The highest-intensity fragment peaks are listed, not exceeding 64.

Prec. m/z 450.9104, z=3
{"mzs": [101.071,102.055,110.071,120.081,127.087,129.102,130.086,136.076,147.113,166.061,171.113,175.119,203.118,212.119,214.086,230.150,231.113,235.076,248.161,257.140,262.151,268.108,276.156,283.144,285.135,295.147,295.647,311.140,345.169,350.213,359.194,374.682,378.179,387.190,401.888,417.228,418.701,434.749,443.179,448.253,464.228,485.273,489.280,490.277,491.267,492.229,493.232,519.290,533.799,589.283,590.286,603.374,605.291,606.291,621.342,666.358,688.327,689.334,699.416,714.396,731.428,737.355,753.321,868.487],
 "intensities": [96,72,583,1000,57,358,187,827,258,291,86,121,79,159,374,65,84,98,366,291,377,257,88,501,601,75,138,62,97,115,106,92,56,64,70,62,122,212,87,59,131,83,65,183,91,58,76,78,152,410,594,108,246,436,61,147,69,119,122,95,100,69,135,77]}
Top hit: FHPTHQIIETK [99%]
PTMs: none
Theoretical neutral mass: 1349.7092 Da
Explained intensity: 40%
Organism: Saccharomyces cerevisiae
Fragment matches:
y(1) +K	147.113
y(2) +T	248.161
y(5) +IIE	603.374
y(6) +Q	731.428
y(7) +H	868.487
y(7)^2+	434.749
y(8)^2+ +T	485.273
y(9)^2+ +P	533.799
y(10)^3+ +H	401.888
b(2) +FH	285.135
b(6)^2+	374.682
y(1)-H2O	129.102
y(1)-NH3	130.086
y(2)-H2O	230.150
y(3)-H2O	359.194
a(2)	257.140
int. PTHQ	464.228
imm Q	101.071
imm E	102.055
imm H	110.071
imm F	120.081

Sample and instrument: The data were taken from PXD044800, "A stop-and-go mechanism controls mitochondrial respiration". The sample derives from Saccharomyces cerevisiae. Experimental condition: material: mitochondria. Digested with trypsin. The data come from Orbitrap Exploris 480.